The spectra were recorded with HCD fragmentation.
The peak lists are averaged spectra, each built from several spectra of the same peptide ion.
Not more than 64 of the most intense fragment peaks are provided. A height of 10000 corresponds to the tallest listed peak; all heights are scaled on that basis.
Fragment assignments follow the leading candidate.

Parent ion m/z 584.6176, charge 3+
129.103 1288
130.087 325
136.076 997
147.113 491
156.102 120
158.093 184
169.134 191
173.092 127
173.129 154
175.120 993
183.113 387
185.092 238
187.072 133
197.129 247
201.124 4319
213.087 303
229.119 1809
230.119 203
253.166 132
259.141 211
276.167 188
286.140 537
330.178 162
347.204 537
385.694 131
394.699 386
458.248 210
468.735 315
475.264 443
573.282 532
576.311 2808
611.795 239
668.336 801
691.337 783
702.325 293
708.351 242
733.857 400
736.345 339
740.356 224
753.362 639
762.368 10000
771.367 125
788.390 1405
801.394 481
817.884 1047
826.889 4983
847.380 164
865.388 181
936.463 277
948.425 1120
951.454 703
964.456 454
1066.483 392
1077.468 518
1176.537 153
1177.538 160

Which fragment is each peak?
{"175.120": "y1 +R", "276.167": "y2 +T", "347.204": "y3 +A", "475.264": "y4 +Q", "576.311": "y5 +T", "691.337": "y6 +D", "788.390": "y7 +P", "394.699": "y7 2+", "951.454": "y8 +Y", "1066.483": "y9 +D", "611.795": "y10 2+ +R", "668.336": "y11 2+ +L", "733.857": "y12 2+ +M", "762.368": "y13 2+ +G", "826.889": "y14 2+ +E", "229.119": "b2 +VE", "286.140": "b3 +G", "801.394": "b7", "964.456": "b8 +Y", "1176.537": "b10 +PD", "158.093": "y1-NH3", "259.141": "y2-NH3", "330.178": "y3-NH3", "771.367": "y7-NH3", "385.694": "y7-H2O 2+", "753.362": "y13-H2O 2+", "817.884": "y14-H2O 2+", "201.124": "a2", "936.463": "a8", "173.092": "int AT", "185.092": "int PD-CO", "187.072": "int EG", "213.087": "int PD", "230.119": "int TQ", "458.248": "int GMLR", "136.076": "imm Y", "1177.538": "b10 iso1"}

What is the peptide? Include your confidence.
VEGMLRDYPDTQATR
Estimated probability: 0.99

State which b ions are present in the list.
b2, b3, b7, b8 and b10.

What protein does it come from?
Outer membrane protein assembly factor BamD (bamD, P0AC02), residues 198 to 212.

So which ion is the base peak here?
mz=762.368; ion=y13 2+; description=the last 13 residues (GMLRDYPDTQATR), charge 2+

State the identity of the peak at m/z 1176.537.
The signal at m/z 1176.537 is annotated b10: the first 10 residues (VEGMLRDYPD), charge 1+.